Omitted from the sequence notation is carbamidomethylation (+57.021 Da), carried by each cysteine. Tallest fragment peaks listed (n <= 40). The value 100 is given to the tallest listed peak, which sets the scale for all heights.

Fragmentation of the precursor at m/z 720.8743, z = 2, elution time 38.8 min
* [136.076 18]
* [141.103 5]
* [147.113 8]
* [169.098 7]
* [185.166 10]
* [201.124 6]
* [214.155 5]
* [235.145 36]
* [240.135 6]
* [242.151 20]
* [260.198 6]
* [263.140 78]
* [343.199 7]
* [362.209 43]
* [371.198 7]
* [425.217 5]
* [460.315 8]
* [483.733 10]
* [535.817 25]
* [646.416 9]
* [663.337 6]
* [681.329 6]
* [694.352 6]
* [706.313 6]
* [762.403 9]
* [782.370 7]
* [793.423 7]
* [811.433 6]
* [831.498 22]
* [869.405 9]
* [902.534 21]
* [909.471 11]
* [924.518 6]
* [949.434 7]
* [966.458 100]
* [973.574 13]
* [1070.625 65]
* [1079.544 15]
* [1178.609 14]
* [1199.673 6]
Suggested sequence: YVVIPSTYEQNK
Estimated probability: 99%
Also possible: none found
Modifications: none
Precursor error: +3.1 ppm
Cleavages seen: 7 of 11
Neutral mass: 1439.734 Da
Annotation: 147.11 y1 | 681.33 y5 | 782.37 y6 | 869.41 y7 | 966.46 y8 | 483.73 y8^2 | 1079.54 y9 | 1178.61 y10 | 263.14 b2 | 362.21 b3 | 949.43 y8-NH3 | 235.15 a2 | 136.08 imm Y

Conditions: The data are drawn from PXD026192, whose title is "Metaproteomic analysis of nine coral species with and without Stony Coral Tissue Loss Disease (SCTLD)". Metaproteomic survey of the coral holobiont in nine reef-building coral species sampled as apparently healthy colonies or colonies with Stony Coral Tissue Loss Disease (SCTLD), to find molecular traits of disease progression shared across species. The runs here cover six species. Sample conditions: organism: Colpophyllia natans; material: coral nubbin (tissue with skeleton). Enzymatic digestion was performed using trypsin. Spectra were acquired on Orbitrap Fusion Lumos.